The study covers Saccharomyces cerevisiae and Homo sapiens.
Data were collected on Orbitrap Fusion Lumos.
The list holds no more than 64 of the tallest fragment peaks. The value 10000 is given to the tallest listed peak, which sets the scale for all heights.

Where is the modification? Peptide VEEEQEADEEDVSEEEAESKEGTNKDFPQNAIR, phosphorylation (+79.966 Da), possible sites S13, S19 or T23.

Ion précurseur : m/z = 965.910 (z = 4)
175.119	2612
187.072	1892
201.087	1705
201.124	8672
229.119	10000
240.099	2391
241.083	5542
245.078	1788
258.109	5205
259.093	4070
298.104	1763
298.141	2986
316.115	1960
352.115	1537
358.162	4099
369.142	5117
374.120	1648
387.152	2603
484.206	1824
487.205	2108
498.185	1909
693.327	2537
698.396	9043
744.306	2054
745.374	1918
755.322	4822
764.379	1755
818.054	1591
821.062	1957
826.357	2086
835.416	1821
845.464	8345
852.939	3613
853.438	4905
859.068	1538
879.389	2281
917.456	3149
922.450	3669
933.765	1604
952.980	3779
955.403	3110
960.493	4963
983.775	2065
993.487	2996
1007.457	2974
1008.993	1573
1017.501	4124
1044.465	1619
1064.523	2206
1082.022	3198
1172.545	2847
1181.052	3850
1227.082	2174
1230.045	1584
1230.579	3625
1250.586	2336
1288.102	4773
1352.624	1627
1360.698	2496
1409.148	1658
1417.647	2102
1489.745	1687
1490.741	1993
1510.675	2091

It sits on S13: VEEEQEADEEDVS[Phospho]EEEAESKEGTNKDFPQNAIR. The signal assigned to y15++ at 852.939, y17++ at 952.980 and y18++ at 1017.501 is compatible with S13 and not with S19. Take y15++ at 852.939, y17++ at 952.980 and y18++ at 1017.501: this evidence fits S13 and not T23.

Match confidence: almost certain, 99%
Peak labels: y1 +R 175.119 | y6 698.396 | y7 +F 845.464 | y8 +D 960.493 | y12 1360.698 | y13 +E 1489.745 | y13++ 745.374 | y15++ +SK 852.939 | y16++ +E 917.456 | y17++ +A 952.980 | y18++ +E 1017.501 | y19++ +E 1082.022 | y21++ +S[Phospho]E 1230.045 | b2 +VE 229.119 | b3 +E 358.162 | b4 +E 487.205 | b6 +QE 744.306 | y18-NH3++ 1008.993 | y21-H3PO4++ 1181.052 | y22-H3PO4++ 1230.579 | y23-H3PO4++ 1288.102 | y24-H3PO4++ 1352.624 | a2 201.124 | int. AD 187.072 | int. EA 201.087 | int. EQ-H2O 240.099 | int. EE-H2O 241.083 | int. DE 245.078 | int. EQ 258.109 | int. EE 259.093 | int. EAD-H2O 298.104 | int. EAD 316.115 | int. EEQ-H2O 369.142 | int. DEE 374.120 | int. EEQ 387.152 | y15++ isotope 853.438 | y13 isotope 1490.741